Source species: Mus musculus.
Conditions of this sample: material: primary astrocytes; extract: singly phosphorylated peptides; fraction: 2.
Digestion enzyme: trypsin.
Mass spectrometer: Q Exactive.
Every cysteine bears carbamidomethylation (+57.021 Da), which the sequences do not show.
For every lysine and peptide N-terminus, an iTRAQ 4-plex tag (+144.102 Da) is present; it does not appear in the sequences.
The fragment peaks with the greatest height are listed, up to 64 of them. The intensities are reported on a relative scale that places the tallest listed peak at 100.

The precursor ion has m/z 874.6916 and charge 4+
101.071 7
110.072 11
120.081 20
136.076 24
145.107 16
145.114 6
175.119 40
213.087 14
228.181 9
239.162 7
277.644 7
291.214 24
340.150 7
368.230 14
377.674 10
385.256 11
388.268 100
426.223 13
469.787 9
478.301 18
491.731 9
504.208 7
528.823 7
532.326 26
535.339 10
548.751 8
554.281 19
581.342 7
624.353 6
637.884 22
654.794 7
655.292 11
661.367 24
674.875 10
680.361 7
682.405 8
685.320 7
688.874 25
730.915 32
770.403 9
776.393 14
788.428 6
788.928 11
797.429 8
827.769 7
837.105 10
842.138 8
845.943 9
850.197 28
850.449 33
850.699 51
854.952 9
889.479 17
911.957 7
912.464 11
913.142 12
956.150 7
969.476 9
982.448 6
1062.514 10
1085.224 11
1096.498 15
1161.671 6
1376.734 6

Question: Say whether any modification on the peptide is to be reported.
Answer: Yes, as follows: phosphorylation on S12.

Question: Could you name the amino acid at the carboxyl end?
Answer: That is arginine (R).

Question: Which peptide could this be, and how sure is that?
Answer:
  AKPVRDEYEYVS[Phospho]DDGELKIDEFPIR (99%)

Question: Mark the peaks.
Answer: prec-H3PO4++++ 13C2 at 850.699 | y1 at 175.119 | prec-H3PO4++++ 13C at 850.449 | y11++ at 730.915 | prec-H3PO4++++ at 850.197 | y4 at 532.326 | b9++ at 688.874 | y5 at 661.367 | Y immonium at 136.076 | y9++ at 637.884 | F immonium at 120.081 | b6++ at 478.301 | y7 at 889.479 | y3-NH3 at 368.230 | y6 at 776.393 | y3 at 385.256 | b13-H3PO4++ 13C at 912.464 | y12++ 13C at 788.928 | b16-H3PO4++ at 1062.514 | b14-H3PO4++ at 969.476 | y13++ at 845.943 | b10++ at 770.403 | b6-NH3++ at 469.787 | b13-H3PO4++ at 911.957 | y8++ at 581.342 | b9-NH3++ at 680.361 | b8++ at 624.353 | y12++ at 788.428 | b9 at 1376.734 | y8 at 1161.671

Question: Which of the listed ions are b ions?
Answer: b6, b8, b9 and b10.

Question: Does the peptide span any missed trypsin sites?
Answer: 2, C-terminal to R5 and K18.